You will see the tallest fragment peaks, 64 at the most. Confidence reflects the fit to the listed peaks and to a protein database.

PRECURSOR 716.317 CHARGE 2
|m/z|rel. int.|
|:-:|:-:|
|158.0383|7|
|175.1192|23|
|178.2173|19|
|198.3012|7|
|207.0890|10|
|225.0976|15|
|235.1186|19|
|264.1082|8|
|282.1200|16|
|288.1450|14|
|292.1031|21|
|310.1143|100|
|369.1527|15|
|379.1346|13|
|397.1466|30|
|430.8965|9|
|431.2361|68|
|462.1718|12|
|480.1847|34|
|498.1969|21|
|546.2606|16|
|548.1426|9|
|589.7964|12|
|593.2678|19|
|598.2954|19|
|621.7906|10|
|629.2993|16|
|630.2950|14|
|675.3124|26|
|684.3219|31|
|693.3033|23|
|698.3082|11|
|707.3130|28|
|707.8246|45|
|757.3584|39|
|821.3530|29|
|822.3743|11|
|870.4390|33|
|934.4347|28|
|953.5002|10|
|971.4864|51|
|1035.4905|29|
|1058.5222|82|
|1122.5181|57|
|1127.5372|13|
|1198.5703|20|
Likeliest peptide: DGHSTLQM[+15.9949]DGAQR
Certainty: 99%
Modified residues: oxidation on M8 | Calculated monoisotopic mass: 1430.6208 Da | Share of listed intensity explained: 79% | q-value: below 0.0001 | Protein match: Inward rectifier potassium channel 13 (KCNJ13, O60928) | Location: 24-36 | Organism: Homo sapiens
Fragment matches:
175.12,y1
207.09,internal HS-H2O
225.10,internal HS
282.12,a3
292.10,b3-H2O
310.11,b3
369.15,a4
379.13,b4-H2O
397.15,b4
431.24,y4
480.18,b5-H2O
498.20,b5
546.26,y5
593.27,b6-H2O
598.30,y11-CH4SO++
621.79,y11-NH3++
629.30,y6-CH4SO
630.30,y11++
684.32,precursor-CH4SO++
693.30,y6
707.31,precursor-H2O++
757.36,y7-CH4SO
821.35,y7
822.37,b8-CH4SO
870.44,y8-CH4SO
934.43,y8
971.49,y9-CH4SO
1035.49,y9
1058.52,y10-CH4SO
1122.52,y10

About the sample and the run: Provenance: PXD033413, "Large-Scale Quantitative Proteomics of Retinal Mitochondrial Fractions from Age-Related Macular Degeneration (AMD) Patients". Material from Homo sapiens was analysed. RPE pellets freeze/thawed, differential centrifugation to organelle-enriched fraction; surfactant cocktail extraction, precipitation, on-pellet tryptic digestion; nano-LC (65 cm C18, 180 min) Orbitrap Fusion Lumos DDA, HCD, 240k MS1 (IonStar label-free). Conditions of this sample: material: retinal pigment epithelium, organelle-enriched fraction; clinical group: early AMD (Minnesota Grading System stage 2). The proteins had been digested by trypsin. Instrument = Orbitrap Fusion Lumos.